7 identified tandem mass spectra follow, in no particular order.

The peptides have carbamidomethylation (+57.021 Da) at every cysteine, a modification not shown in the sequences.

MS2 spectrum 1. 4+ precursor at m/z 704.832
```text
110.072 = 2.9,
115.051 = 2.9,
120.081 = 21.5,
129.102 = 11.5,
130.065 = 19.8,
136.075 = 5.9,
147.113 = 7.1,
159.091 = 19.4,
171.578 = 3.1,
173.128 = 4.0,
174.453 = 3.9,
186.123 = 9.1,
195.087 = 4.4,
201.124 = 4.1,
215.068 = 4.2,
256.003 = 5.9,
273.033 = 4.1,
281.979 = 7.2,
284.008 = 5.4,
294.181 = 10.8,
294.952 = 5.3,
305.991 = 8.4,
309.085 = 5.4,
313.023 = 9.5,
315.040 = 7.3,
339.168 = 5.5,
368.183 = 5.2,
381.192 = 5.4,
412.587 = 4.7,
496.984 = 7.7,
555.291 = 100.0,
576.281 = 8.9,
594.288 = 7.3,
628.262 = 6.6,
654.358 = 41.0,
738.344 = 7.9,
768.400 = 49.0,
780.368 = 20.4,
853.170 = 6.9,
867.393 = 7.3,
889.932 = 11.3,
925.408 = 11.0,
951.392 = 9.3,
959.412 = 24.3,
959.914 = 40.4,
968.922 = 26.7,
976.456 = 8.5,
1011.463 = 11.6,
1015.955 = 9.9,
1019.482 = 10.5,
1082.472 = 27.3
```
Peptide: GGSTKYWSGNSEFHFYSINVGGFFK
Estimated confidence: strong, 90%
Next best: none
Interpreted peaks: y1 = 147.113, y2 = 294.181, y5 = 555.291, y6 = 654.358, y7 = 768.400, y15++ = 889.932, b2 = 115.051, b6 = 594.288, b7 = 780.368, b8 = 867.393, y1-H2O = 129.102, b6-H2O = 576.281, b17-H2O++ = 959.412, b17-NH3++ = 959.914, b18-H2O++ = 1015.955, int(SI-CO) = 173.128, int(SI) = 201.124, imm(H) = 110.072, imm(F) = 120.081, imm(Y) = 136.075, imm(W) = 159.091

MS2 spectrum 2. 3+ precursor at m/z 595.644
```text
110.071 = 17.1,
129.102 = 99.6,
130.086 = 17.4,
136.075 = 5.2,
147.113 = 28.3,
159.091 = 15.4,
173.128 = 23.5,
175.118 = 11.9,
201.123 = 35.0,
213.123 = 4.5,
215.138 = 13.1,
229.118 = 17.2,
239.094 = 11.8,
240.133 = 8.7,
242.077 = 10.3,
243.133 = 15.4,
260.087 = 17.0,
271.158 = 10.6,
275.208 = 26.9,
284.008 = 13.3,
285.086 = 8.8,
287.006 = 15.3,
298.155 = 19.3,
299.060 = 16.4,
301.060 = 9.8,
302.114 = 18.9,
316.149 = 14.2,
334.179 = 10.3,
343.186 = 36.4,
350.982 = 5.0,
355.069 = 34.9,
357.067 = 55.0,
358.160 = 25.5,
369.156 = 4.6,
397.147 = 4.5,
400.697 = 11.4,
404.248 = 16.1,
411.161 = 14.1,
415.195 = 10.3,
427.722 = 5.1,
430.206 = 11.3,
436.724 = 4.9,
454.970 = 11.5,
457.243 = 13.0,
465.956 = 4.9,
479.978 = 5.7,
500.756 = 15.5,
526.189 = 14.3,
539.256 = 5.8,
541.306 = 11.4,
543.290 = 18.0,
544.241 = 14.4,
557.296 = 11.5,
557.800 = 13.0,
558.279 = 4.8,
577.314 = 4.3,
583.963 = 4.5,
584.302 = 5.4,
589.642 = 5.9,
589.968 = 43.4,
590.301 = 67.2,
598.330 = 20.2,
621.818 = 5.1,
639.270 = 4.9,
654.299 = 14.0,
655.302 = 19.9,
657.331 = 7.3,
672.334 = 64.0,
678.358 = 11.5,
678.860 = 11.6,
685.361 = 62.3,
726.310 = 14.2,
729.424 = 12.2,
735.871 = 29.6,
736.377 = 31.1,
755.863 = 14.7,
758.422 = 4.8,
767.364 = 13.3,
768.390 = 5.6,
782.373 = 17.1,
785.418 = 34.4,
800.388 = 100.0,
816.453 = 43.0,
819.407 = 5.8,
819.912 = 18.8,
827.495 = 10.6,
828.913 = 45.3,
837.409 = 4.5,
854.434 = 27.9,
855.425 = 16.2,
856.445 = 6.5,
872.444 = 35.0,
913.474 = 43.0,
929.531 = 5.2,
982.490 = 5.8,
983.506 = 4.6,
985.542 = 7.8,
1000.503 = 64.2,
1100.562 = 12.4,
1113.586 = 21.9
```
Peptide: KWDLEISLDSGHEKK
Estimated confidence: very strong, 99%
Next best: none
Interpreted peaks: y1 = 147.113, y2 = 275.208, y3 = 404.248, y4 = 541.306, y4++ = 271.158, y5 = 598.330, y6 = 685.361, y6++ = 343.186, y7 = 800.388, y7++ = 400.697, y8 = 913.474, y8++ = 457.243, y9 = 1000.503, y9++ = 500.756, y10 = 1113.586, y10++ = 557.296, y11++ = 621.818, y12++ = 678.358, y13++ = 735.871, y14++ = 828.913, b3 = 430.206, b4 = 543.290, b5 = 672.334, b6 = 785.418, b7 = 872.444, b7++ = 436.724, b8 = 985.542, b9 = 1100.562, b13++ = 755.863, b14++ = 819.912, y1-H2O = 129.102, y1-NH3 = 130.086, y6-H2O++ = 334.179, y7-H2O = 782.373, y9-H2O = 982.490, b2-NH3 = 298.155, b5-NH3 = 655.302, b6-NH3 = 768.390, b7-H2O = 854.434, b7-NH3 = 855.425, b7-H2O++ = 427.722, p-H2O+++ = 589.642, p-NH3+++ = 589.968, int(IS-CO) = 173.128, int(IS) = 201.123, int(LE-CO) = 215.138, int(DL) = 229.118, int(DSG-H2O) = 242.077, int(LE) = 243.133, int(DSG) = 260.087, int(WD) = 302.114, int(SLD) = 316.149, int(DLE) = 358.160, int(DSGH) = 397.147, int(SGHE) = 411.161, int(WDL) = 415.195, int(WDLE) = 544.241, imm(H) = 110.071, imm(W) = 159.091, y10++ iso1 = 557.800, p-NH3+++ iso1 = 590.301, y12++ iso1 = 678.860, y13++ iso1 = 736.377

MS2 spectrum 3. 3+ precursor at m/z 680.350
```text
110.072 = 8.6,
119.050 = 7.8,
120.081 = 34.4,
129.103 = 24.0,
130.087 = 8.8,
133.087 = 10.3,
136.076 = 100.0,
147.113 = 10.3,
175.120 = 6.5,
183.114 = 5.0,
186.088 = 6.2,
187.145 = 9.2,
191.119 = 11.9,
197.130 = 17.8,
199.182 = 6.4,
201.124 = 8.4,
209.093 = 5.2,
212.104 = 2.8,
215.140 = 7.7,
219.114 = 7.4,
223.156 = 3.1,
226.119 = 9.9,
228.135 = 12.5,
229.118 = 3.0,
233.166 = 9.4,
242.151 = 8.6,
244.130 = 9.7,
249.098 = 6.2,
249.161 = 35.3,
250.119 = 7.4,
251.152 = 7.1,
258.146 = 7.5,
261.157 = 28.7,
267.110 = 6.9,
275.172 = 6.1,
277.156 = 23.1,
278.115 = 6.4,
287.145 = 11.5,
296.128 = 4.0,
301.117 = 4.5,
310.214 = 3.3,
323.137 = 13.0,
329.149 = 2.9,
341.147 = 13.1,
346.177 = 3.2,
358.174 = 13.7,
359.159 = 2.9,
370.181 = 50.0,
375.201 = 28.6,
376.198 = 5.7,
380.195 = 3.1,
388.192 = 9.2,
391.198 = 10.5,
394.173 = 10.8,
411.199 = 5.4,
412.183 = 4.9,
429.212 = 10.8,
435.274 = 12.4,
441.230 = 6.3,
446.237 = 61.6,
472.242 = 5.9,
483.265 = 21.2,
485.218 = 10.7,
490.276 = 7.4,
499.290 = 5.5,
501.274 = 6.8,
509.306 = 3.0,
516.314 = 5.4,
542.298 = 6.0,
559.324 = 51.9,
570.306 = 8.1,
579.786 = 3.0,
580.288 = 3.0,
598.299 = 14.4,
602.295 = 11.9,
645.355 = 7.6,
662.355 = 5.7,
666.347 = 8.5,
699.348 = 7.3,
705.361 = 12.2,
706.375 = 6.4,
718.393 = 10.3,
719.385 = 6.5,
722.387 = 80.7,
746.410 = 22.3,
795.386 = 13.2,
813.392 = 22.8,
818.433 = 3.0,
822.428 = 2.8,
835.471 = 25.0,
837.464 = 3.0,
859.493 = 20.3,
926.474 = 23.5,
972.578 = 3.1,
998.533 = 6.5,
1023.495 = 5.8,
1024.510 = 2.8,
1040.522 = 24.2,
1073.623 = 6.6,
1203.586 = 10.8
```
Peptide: AFEHLTNLNYLYLANNK picked at isotope +1
Estimated confidence: strong, 90%
Next best: none
Interpreted peaks: y1 = 147.113, y2 = 261.157, y3 = 375.201, y4 = 446.237, y5 = 559.324, y6 = 722.387, y7 = 835.471, y8 = 998.533, b2 = 219.114, b4 = 485.218, b5 = 598.299, b6 = 699.348, b7 = 813.392, b8 = 926.474, b9 = 1040.522, b10 = 1203.586, b10++ = 602.295, y1-H2O = 129.103, y1-NH3 = 130.087, y2-NH3 = 244.130, y3-NH3 = 358.174, y4-NH3 = 429.212, y5-NH3 = 542.298, y6-NH3 = 705.361, b5-H2O = 580.288, b7-H2O = 795.386, b9-NH3 = 1023.495, a2 = 191.119, a5 = 570.306, int(AN) = 186.088, int(LT-CO) = 187.145, int(LT-H2O) = 197.130, int(LT) = 215.140, int(HL-CO) = 223.156, int(NL) = 228.135, int(EH-H2O) = 249.098, int(YL-CO) = 249.161, int(NY-CO) = 250.119, int(HL) = 251.152, int(EH) = 267.110, int(YL) = 277.156, int(NY) = 278.115, int(EHL) = 380.195, int(LNY) = 391.198, imm(H) = 110.072, imm(F) = 120.081, imm(Y) = 136.076

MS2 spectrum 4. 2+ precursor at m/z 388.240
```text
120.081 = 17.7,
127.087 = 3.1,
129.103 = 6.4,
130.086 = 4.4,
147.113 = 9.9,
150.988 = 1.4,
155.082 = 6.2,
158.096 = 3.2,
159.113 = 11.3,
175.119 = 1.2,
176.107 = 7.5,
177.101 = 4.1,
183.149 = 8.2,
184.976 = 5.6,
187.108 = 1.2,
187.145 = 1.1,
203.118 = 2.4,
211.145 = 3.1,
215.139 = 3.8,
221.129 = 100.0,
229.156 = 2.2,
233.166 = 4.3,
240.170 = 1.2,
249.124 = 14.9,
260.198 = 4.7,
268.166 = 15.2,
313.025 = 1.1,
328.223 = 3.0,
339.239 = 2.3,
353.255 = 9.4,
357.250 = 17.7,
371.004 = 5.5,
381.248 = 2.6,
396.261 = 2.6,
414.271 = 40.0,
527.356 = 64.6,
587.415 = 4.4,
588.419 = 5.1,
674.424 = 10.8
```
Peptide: TFLGPLK
Estimated confidence: very strong, 99%
Next best: none
Interpreted peaks: y1 = 147.113, y2 = 260.198, y3 = 357.250, y4 = 414.271, y5 = 527.356, y6 = 674.424, b2 = 249.124, y1-H2O = 129.103, y1-NH3 = 130.086, y3-H2O = 339.239, y4-H2O = 396.261, a2 = 221.129, int(GP-CO) = 127.087, int(GP) = 155.082, int(PL-CO) = 183.149, int(PL) = 211.145, int(LGP) = 268.166, int(LGPL) = 381.248, imm(F) = 120.081

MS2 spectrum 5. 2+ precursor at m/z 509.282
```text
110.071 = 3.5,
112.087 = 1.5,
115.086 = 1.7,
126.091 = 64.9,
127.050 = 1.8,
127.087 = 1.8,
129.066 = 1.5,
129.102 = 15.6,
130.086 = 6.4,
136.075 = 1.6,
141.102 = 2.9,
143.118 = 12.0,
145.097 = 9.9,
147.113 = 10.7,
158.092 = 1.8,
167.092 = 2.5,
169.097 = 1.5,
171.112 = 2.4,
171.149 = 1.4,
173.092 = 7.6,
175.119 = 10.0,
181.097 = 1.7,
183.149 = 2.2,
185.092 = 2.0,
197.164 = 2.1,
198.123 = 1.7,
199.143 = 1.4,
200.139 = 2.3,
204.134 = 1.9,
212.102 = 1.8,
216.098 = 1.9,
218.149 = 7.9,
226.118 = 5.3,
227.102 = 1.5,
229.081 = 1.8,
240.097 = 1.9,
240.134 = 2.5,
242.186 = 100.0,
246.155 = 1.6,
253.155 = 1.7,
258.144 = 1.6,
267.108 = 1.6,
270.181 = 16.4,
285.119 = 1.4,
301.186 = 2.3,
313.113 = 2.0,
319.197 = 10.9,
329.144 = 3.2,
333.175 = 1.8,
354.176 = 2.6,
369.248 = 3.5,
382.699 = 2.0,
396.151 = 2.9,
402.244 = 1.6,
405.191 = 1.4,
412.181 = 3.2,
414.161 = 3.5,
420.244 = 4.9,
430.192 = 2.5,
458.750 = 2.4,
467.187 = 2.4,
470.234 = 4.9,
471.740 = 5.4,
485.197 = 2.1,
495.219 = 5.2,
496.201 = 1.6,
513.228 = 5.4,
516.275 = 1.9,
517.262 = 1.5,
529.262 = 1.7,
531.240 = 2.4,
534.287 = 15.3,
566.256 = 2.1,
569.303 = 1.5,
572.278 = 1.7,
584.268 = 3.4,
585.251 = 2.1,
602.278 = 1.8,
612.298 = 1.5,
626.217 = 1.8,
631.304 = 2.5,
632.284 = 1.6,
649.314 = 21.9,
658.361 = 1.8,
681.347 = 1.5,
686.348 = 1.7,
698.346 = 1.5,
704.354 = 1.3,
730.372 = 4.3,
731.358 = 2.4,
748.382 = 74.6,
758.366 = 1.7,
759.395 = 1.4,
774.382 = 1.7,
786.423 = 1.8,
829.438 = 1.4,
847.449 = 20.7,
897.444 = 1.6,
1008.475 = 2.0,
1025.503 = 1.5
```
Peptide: [Acetyl]-KVVDNTTAK
Estimated confidence: strong, 95%
Next best: K[Acetyl]VVDNTTAK (very weak, 5%)
These differ only in where the modification sits.
Interpreted peaks under the best match: y1 = 147.113, y2 = 218.149, y3 = 319.197, y4 = 420.244, y5 = 534.287, y6 = 649.314, y7 = 748.382, y8 = 847.449, b1 = 171.112, b2 = 270.181, b3 = 369.248, y1-H2O = 129.102, y1-NH3 = 130.086, y2-H2O = 200.139, y3-H2O = 301.186, y5-H2O = 516.275, y5-NH3 = 517.262, y6-H2O = 631.304, y6-NH3 = 632.284, y7-H2O = 730.372, y7-NH3 = 731.358, y8-H2O = 829.438, b2-NH3 = 253.155, a1 = 143.118, a2 = 242.186, int(TA-CO) = 145.097, int(VV-CO) = 171.149, int(TA) = 173.092, int(VV) = 199.143, int(NT) = 216.098, int(VDN) = 329.144, int(VDNT) = 430.192

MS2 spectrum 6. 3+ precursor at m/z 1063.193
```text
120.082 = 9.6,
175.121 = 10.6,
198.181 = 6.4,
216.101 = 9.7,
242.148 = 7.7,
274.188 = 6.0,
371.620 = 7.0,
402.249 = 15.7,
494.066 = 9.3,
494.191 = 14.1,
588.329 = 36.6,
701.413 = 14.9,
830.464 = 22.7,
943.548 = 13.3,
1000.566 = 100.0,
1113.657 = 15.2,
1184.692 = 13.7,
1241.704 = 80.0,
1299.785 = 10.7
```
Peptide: NTDYLTQYDLSEFENIGAIGLELWQVR
Estimated confidence: very strong, 99%
Next best: none
Interpreted peaks: y1 = 175.121, y2 = 274.188, y3 = 402.249, y4 = 588.329, y5 = 701.413, y6 = 830.464, y7 = 943.548, y8 = 1000.566, y9 = 1113.657, y10 = 1184.692, y11 = 1241.704, b2 = 216.101, b4 = 494.191, imm(F) = 120.082

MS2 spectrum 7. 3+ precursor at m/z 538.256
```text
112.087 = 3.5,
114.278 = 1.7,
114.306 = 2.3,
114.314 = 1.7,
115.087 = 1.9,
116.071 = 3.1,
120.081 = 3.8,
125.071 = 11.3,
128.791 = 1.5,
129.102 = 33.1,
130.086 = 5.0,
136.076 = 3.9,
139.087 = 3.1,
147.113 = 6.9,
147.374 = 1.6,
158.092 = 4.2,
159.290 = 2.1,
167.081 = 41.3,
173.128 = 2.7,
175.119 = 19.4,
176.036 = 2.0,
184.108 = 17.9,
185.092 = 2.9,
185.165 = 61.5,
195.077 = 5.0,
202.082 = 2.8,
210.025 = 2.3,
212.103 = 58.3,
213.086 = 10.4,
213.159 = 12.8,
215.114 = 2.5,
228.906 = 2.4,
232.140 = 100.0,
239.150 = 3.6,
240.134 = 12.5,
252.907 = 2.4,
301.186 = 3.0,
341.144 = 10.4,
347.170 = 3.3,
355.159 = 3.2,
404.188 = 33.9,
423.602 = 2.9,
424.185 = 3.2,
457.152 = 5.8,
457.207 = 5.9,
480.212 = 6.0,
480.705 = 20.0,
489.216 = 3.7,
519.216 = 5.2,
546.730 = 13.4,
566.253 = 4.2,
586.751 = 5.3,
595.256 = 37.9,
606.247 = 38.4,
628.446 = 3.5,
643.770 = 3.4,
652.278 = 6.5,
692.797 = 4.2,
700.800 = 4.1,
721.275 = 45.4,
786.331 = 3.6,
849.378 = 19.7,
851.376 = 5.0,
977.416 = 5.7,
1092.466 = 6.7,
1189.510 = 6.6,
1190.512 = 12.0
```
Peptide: LVPNPDQKDSDGDGR
Estimated confidence: very strong, 99%
Next best: none
Interpreted peaks: y1 = 175.119, y2 = 232.140, y3 = 347.170, y4 = 404.188, y5 = 519.216, y6 = 606.247, y7 = 721.275, y8 = 849.378, y9 = 977.416, y9++ = 489.216, y10 = 1092.466, y10++ = 546.730, y11 = 1189.510, y11++ = 595.256, y12++ = 652.278, y13++ = 700.800, b2 = 213.159, y1-NH3 = 158.092, y2-NH3 = 215.114, y9-H2O++ = 480.212, y9-NH3++ = 480.705, y11-NH3++ = 586.751, y12-NH3++ = 643.770, a2 = 185.165, int(PN-CO) = 184.108, int(PD-CO) = 185.092, int(PN) = 212.103, int(PD) = 213.086, int(PDQ) = 341.144, int(PNPD) = 424.185, imm(R-NH3) = 112.087

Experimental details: The sample was obtained from Homo sapiens. Digest: trypsin. Method used for fragmentation: HCD.